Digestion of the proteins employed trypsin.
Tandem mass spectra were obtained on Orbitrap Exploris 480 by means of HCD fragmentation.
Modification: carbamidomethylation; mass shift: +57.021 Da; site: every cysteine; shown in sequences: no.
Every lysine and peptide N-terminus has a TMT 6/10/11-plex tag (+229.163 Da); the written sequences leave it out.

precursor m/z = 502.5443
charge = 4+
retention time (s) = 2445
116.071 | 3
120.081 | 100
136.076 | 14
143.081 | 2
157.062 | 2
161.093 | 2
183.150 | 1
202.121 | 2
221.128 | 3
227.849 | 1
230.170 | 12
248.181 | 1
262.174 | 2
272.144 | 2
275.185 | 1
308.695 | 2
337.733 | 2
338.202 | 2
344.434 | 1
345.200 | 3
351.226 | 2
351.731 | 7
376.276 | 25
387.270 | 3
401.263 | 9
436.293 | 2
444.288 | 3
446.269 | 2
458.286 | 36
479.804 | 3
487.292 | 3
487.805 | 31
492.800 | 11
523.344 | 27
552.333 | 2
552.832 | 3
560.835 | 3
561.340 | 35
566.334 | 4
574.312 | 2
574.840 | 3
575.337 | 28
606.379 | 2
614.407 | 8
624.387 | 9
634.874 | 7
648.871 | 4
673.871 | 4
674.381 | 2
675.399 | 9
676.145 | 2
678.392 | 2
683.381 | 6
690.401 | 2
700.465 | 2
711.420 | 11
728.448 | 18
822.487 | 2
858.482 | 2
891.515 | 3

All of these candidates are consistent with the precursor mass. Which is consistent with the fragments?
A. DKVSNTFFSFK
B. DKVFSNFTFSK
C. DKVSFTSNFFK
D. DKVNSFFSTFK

D. Totals of matched b and y ions: 7 for A, 8 for B, 6 for C and 12 for D.

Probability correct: 0.99
Identified fragments: 120.081 [imm F]; 230.170 [intact tag]; 262.174 [y2(2+)]; 345.200 [b1]; 351.731 [b2(2+)]; 376.276 [y1]; 401.263 [b3(2+)]; 458.286 [b4(2+)]; 492.800 [b5-H2O(2+)]; 523.344 [y2]; 566.334 [b6-H2O(2+)]; 575.337 [b6(2+)]; 606.379 [y3-H2O]; 624.387 [y3]; 648.871 [b7(2+)]; 683.381 [b8-H2O(2+)]; 711.420 [y4]; 858.482 [y5]